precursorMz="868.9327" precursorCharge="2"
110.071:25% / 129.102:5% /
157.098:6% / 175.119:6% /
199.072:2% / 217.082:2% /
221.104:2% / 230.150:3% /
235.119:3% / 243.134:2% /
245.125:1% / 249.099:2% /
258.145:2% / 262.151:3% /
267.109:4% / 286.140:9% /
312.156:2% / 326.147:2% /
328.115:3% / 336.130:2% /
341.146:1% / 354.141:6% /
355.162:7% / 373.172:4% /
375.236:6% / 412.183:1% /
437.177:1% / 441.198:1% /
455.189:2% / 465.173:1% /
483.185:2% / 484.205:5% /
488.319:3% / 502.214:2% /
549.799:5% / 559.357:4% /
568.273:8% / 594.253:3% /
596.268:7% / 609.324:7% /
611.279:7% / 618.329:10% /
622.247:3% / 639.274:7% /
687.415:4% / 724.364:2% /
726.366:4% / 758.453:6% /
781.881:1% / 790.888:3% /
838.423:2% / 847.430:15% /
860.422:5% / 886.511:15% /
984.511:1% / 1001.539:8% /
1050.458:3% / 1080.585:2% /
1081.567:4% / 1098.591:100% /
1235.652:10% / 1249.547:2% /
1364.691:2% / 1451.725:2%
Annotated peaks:
110.071 → imm(H)
129.102 → a1
157.098 → b1
175.119 → y1
199.072 → internal ES-H2O
217.082 → internal ES
235.119 → internal HP
245.125 → y2-NH3
249.099 → internal EH-H2O
258.145 → a2
262.151 → y2
267.109 → internal EH
286.140 → b2
336.130 → internal SEH-H2O
341.146 → internal PDQ
354.141 → internal SEH
355.162 → b3-H2O
373.172 → b3
375.236 → y3
412.183 → internal PDQA
483.185 → internal ESEH
484.205 → b4-H2O
488.319 → y4
502.214 → b4
549.799 → y10²⁺
559.357 → y5
609.324 → y11-H2O²⁺
611.279 → a5
618.329 → y11²⁺
639.274 → b5
687.415 → y6
726.366 → y13²⁺
758.453 → y7
781.881 → b14²⁺
790.888 → y14²⁺
860.422 → p-NH3²⁺
886.511 → y8
984.511 → y9-NH3
1001.539 → y9
1050.458 → b9
1080.585 → y10-H2O
1081.567 → y10-NH3
1098.591 → y10
1235.652 → y11
1249.547 → b11
1364.691 → y12
1451.725 → y13
Assignment: [+43.0058]-LESEHPDQAQAILSR, probability 99%
Molecular formula: C72H117N23O27; Monoisotopic mass: 1735.8489 Da; Matched intensity: 85%; Backbone bonds with an ion: 14 of 14; Species: Homo sapiens; Neutral mass: 1735.851 Da

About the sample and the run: Taxon: Homo sapiens. Experimental condition: clinical group: histologically normal; time: fetal; material: placenta; extract: basic reversed-phase peptide fractionation; method: basic reversed-phase fractionation, LTQ Orbitrap Elite; fraction: 20. Proteins were subjected to digestion with trypsin. Precursors were fragmented using HCD.